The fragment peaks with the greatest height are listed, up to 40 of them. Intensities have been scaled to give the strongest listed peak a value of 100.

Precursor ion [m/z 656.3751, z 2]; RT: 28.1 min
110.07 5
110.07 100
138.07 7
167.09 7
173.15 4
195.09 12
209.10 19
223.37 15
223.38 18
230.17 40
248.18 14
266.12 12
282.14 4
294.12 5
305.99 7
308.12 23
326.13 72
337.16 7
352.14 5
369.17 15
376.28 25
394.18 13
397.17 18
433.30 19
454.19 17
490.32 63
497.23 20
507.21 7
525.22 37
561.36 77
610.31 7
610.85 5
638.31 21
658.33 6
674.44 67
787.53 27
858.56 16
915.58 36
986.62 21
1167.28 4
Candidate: MGHAGAIIAGGK[TMT6plex], near certain, 99%
Modifications: a TMT 6/10/11-plex tag on K12
Molecular formula: C54[13C]4H99N16[15N]O15S
Monoisotopic mass: 1310.7332 Da
Precursor mass error: +1.9 ppm
Explained intensity: 88%
Species: Mus musculus
Order taken from the database: M1-H3
Ions assigned:
110.07 5 n/a
110.07 100 imm(H)
138.07 7 n/a
167.09 7 GH-CO internal
173.15 4 n/a
195.09 12 GH internal
209.10 19 HA internal
223.37 15 n/a
223.38 18 n/a
230.17 40 intact tag
248.18 14 n/a
266.12 12 GHA internal
282.14 4 n/a
294.12 5 n/a
305.99 7 n/a
308.12 23 b(3)-H2O
326.13 72 b(3)
337.16 7 HAGA internal
352.14 5 n/a
369.17 15 a(4)
376.28 25 y(1)
394.18 13 n/a
397.17 18 b(4)
433.30 19 y(2)
454.19 17 b(5)
490.32 63 y(3)
497.23 20 a(6)
507.21 7 b(6)-H2O
525.22 37 b(6)
561.36 77 y(4)
610.31 7 a(7)
610.85 5 n/a
638.31 21 b(7)
658.33 6 n/a
674.44 67 y(5)
787.53 27 y(6)
858.56 16 y(7)
915.58 36 y(8)
986.62 21 y(9)
1167.28 4 n/a

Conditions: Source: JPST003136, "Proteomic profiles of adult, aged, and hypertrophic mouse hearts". The sample originates from Mus musculus. Recorded for this sample: strain: C57BL/6J; material: heart left ventricle. Digestion was done with trypsin. Which instrument and fragmentation? Q Exactive and HCD.